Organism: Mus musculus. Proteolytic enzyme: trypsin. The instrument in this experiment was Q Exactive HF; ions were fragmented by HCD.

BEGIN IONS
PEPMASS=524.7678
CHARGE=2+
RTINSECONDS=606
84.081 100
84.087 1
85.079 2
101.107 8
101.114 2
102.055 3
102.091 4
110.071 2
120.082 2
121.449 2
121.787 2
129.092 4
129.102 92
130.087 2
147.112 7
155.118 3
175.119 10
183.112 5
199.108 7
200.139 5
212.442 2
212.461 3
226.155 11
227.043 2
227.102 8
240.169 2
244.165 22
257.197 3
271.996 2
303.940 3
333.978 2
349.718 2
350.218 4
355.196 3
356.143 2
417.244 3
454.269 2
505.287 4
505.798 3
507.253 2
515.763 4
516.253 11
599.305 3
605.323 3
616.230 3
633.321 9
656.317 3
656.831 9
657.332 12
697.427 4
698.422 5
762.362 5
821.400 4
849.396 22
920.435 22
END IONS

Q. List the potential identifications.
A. KASESELER (99%)

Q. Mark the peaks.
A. 84.081 [immonium K-NH3]; 101.107 [a1]; 102.055 [immonium E]; 175.119 [y1]; 183.112 [b2-NH3]; 200.139 [b2]; 417.244 [y3]; 515.763 [parent-H2O(2+)]; 516.253 [parent-NH3(2+)]; 633.321 [y5]; 762.362 [y6]; 849.396 [y7]; 920.435 [y8]

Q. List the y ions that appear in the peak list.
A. y1, y3, y5, y6, y7 and y8.

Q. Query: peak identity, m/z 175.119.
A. The signal at m/z 175.119 is annotated y1: the last residue (R), charge 1+.